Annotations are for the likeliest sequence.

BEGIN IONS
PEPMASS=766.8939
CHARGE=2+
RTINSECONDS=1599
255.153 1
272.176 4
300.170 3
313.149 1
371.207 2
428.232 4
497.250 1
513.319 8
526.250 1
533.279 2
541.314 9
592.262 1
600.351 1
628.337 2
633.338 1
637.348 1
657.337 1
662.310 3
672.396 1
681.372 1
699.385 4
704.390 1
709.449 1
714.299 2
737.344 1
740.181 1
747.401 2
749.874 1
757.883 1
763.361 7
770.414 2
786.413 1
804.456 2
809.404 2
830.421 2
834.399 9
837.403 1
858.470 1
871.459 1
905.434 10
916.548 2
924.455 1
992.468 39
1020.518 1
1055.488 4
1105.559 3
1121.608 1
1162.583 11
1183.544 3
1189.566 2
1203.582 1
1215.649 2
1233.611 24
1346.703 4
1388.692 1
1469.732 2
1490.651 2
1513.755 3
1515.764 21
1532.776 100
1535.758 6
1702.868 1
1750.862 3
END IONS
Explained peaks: y5 662.310, y6 763.361, y7 834.399, y8 905.434, y9 992.468, y10 1105.559, y11 1162.583, y12 1233.611, y13 1346.703, b2 300.170, b3 371.207, b4 428.232, b5 541.314, b6 628.337, b7 699.385, b8 770.414, b9 871.459, b7-H2O 681.372, a2 272.176, a5 513.319, a6 600.351, prec-H2O(2+) 757.883, prec 1532.776
Sequence: WLAGISAATEQETR
Match probability: 0.99
Formula: C66H105N19O23
Calculated monoisotopic mass: 1531.7631 Da
Precursor error: +6.6 ppm
Backbone bonds with an ion: 9 of 13
Order not shown by the fragments: E10-R14

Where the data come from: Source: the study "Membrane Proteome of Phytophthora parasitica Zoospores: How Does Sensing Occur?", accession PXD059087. Organism(s): Phytophthora nicotianae. Sample details: material: zoospore flagella membrane fraction; time: zoospore stage; medium: V8 liquid medium, then 2% water agar for 7 days, zoospores released in water; extract: membrane-enriched (Mem-PER), SDS-PAGE gel band in-gel tryptic digest. Proteins were subjected to digestion with trypsin. The instrument used was timsTOF Pro.